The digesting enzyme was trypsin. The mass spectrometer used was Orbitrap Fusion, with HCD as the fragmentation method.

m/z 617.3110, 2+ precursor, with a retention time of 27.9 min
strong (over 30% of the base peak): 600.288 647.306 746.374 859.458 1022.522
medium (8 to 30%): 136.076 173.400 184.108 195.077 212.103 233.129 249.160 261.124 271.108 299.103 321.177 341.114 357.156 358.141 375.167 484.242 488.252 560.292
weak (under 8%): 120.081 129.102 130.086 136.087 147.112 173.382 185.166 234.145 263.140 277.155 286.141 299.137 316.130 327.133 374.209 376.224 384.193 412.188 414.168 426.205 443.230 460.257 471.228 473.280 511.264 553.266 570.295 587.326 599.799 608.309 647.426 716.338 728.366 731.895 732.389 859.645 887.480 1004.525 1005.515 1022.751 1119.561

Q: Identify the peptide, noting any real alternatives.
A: NPYIVYYSSK - 99%

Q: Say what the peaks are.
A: 746.374 y6 | 859.458 y7 | 647.306 y5 | 1022.522 y8 | 484.242 y4 | 136.076 imm Y | 375.167 b3 | 321.177 y3 | 560.292 y9^2+ | 358.141 b3-NH3 | 261.124 PY internal | 233.129 PY-CO internal | 212.103 b2 | 184.108 a2 | 195.077 b2-NH3 | 357.156 b3-H2O | 249.160 YI-CO internal | 488.252 b4 | 234.145 y2 | 376.224 YIV internal | 608.309 precursor-H2O^2+ | 374.209 PYI internal | 147.112 y1 | 471.228 b4-NH3 | 277.155 YI internal | 129.102 y1-H2O | 263.140 VY internal | 426.205 VYY internal | 728.366 y6-H2O | 414.168 YYS internal | 570.295 b5-NH3 | 327.133 YY internal | 587.326 b5 | 473.280 PYIV internal | 460.257 a4 | 130.086 y1-NH3 | 299.137 YY-CO internal

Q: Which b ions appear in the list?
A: b2, b3, b4 and b5.

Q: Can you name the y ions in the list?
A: y1, y2, y3, y4, y5, y6, y7, y8 and y9.